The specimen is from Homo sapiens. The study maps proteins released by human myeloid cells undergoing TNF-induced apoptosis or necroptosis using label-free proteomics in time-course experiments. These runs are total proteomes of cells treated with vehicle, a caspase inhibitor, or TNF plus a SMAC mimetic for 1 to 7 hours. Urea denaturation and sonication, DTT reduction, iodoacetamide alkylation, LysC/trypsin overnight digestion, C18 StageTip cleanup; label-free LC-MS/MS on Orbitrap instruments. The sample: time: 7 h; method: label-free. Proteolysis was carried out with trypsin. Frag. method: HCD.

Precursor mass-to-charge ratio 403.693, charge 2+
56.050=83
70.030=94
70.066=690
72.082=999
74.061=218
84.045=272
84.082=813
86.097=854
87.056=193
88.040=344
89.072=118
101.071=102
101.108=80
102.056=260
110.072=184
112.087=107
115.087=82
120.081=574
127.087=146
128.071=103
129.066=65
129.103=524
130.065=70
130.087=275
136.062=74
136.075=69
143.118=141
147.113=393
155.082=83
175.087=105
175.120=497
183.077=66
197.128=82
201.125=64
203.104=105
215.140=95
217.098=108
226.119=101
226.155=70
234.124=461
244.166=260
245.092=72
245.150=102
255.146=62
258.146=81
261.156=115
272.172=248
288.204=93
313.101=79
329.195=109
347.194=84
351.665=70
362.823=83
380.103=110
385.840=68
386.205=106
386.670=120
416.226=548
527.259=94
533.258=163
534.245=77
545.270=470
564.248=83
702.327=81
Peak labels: 70.066 imm P, 84.045 imm E-H2O, 87.056 a1, 102.056 imm E, 112.087 imm R-NH3, 120.081 imm F, 175.120 y1, 234.124 a2, 245.092 b2-NH3, 255.146 y2-NH3, 272.172 y2, 329.195 y3, 416.226 y4, 527.259 y5-H2O, 545.270 y5
What it could be:
* NFESGPR 99%
Calculated mass: 805.3719 Da | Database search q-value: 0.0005 | Source protein: E3 ubiquitin-protein ligase RBBP6 (RBBP6, Q7Z6E9) | Residues: 181-187 | Taxon: Homo sapiens | Stretches of unproven order: N1-F2